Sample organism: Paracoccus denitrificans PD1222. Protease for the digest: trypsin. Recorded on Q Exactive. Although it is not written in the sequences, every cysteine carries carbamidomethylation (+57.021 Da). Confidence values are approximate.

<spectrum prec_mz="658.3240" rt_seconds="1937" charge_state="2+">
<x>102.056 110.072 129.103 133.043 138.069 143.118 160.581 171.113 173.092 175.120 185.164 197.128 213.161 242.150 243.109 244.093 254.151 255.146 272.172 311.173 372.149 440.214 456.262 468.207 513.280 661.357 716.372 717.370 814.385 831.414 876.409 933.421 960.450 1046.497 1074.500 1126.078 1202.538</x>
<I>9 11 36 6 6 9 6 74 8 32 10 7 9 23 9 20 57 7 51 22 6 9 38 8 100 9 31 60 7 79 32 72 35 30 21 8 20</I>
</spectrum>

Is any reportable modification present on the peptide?
No modifications to list.

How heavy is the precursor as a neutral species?
1314.633 Da, which is the difference m/z − 1.00728 multiplied by 2.

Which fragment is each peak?
immonium E 102.06, a2 143.12, b2 171.11, y1 175.12, b3 242.15, int(GAN) 243.11, int(NE) 244.09, y2-NH3 255.15, y2 272.17, int(GANE) 372.15, y4 456.26, b5-NH3 468.21, y5 513.28, y7 717.37, y8-NH3 814.39, y8 831.41, y9 960.45, y10 1074.50

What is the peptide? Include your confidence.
{"LGANENGFGPSPR": "high"}

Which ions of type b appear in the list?
b2 and b3.

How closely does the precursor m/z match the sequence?
Compared with the calculated m/z (658.3231), the error amounts to +1.4 ppm.

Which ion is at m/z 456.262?
mz=456.262; ion=y4; description=the last 4 residues (PSPR), charge 1+

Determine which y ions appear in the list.
y1, y2, y4, y5, y7, y8, y9 and y10.